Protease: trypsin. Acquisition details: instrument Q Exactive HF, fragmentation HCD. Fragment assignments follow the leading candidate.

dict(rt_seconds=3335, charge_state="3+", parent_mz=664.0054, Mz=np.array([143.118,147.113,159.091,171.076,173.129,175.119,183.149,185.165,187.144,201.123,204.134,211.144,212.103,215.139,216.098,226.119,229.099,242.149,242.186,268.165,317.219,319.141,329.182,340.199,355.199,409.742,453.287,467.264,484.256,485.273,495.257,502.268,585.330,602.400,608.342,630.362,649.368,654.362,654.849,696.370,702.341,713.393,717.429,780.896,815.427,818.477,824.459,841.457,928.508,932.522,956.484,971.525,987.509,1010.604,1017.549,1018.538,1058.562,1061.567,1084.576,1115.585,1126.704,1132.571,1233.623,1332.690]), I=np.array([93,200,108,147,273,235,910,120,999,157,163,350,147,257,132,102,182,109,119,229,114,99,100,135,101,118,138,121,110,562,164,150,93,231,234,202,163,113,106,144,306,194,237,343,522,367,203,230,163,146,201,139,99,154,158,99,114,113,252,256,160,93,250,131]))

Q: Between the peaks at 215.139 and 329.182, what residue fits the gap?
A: Gap 114.043: asparagine (N), residue mass 114.043.

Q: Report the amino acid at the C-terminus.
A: Arginine [R].

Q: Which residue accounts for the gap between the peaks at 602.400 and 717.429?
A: That is a gap of 115.029, so it matches aspartate (D) (residue mass 115.027).

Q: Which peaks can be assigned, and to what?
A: y1 (175.12) | y5 (602.40) | y6 (717.43) | y8 (1017.55) | y9 (1132.57) | y10 (1233.62) | y11 (1332.69) | y13^2 (780.90) | b2 (215.14) | b3 (329.18) | a2 (187.14) | W immonium (159.09)

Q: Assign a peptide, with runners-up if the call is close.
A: TINTPMVTDNWDLSVKR (almost certain)

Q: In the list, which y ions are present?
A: y1, y5, y6, y8, y9, y10, y11 and y13.

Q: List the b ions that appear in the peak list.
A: b2 and b3.